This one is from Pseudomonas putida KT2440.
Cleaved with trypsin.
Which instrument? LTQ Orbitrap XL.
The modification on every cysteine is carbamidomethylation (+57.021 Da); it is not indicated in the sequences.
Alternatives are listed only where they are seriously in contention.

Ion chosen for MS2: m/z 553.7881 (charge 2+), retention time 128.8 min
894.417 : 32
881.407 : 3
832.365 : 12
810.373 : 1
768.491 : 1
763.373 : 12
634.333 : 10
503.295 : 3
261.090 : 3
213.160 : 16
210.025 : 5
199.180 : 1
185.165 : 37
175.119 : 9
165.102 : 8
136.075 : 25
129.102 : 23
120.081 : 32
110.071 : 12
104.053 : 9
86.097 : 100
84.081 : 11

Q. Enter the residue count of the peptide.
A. The peptide is 9 residues long.

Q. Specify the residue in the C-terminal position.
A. R, arginine.

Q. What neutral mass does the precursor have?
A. With 1.00728 as the proton mass, (m/z − 1.00728) × 2 = 1105.562 Da.

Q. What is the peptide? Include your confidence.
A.
1. LVMEMINTR (0.99)

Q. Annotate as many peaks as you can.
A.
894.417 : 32 y7
881.407 : 3 n/a
832.365 : 12 n/a
810.373 : 1 n/a
768.491 : 1 n/a
763.373 : 12 y6
634.333 : 10 y5
503.295 : 3 y4
261.090 : 3 internal ME
213.160 : 16 b2
210.025 : 5 n/a
199.180 : 1 n/a
185.165 : 37 a2
175.119 : 9 y1
165.102 : 8 n/a
136.075 : 25 n/a
129.102 : 23 n/a
120.081 : 32 n/a
110.071 : 12 n/a
104.053 : 9 immonium M
86.097 : 100 immonium L/I
84.081 : 11 n/a

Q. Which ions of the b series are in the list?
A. b2.